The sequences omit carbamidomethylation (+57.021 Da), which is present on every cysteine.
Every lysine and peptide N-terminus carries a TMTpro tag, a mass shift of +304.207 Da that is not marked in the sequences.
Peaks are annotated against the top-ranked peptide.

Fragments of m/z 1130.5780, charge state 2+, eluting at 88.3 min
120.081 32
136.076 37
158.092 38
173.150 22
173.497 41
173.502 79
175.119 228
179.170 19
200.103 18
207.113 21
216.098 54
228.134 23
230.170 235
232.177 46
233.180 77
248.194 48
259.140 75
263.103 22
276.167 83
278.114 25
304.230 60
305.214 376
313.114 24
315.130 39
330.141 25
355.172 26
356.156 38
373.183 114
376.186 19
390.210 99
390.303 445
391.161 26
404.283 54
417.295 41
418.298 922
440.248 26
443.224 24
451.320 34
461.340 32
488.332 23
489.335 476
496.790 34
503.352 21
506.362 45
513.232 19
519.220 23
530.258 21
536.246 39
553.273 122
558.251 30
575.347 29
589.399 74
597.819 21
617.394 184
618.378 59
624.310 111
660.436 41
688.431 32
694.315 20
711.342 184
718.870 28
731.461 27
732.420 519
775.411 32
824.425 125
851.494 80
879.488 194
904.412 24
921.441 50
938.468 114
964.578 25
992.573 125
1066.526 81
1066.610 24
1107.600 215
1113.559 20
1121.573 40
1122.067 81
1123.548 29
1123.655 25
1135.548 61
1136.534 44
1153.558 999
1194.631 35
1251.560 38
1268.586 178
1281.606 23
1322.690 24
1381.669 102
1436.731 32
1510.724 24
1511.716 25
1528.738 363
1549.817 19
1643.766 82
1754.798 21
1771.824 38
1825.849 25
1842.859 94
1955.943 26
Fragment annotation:
175.119	y1
276.167	y2
390.210	y3
553.273	y4
624.310	y5
711.342	y6
824.425	y7
938.468	y8
1066.526	y9
1153.558	y10
1268.586	y11
1381.669	y12
1528.738	y13
1643.766	y14
1771.824	y15
1842.859	y16
418.298	b1
489.335	b2
617.394	b3
732.420	b4
879.488	b5
992.573	b6
1107.600	b7
1194.631	b8
1322.690	b9
1436.731	b10
1549.817	b11
158.092	y1-17
259.140	y2-17
373.183	y3-17
536.246	y4-17
694.315	y6-17
921.441	y8-17
1135.548	y10-18
1136.534	y10-17
1251.560	y11-17
1510.724	y13-18
1511.716	y13-17
1754.798	y15-17
1825.849	y16-17
390.303	a1
461.340	a2
589.399	a3
851.494	a5
964.578	a6
1121.573	p-18^2
1122.067	p-17^2
200.103	AQ internal
216.098	SQ internal
228.134	NL internal
263.103	DF internal
278.114	YN internal
315.130	AQD internal
330.141	SQN internal
376.186	DFL internal
391.161	QDF internal
443.224	SQNL internal
120.081	imm(F)
136.076	imm(Y)
305.214	cleaved tag
Rank 1: LAQDFLDSQNLSAYNTR, secure, 99%
Mods: only the fixed ones
Formula: C92[13C]7H155N25[15N]2O33
Precursor mass error: -1.8 ppm
Bonds covered: 16 of 16
Neutral mass: 2259.141 Da

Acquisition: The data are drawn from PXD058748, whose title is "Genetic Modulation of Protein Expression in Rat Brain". The origin of the sample is Rattus norvegicus. Protease for the digest: trypsin. Data were collected with HCD fragmentation on Orbitrap Fusion.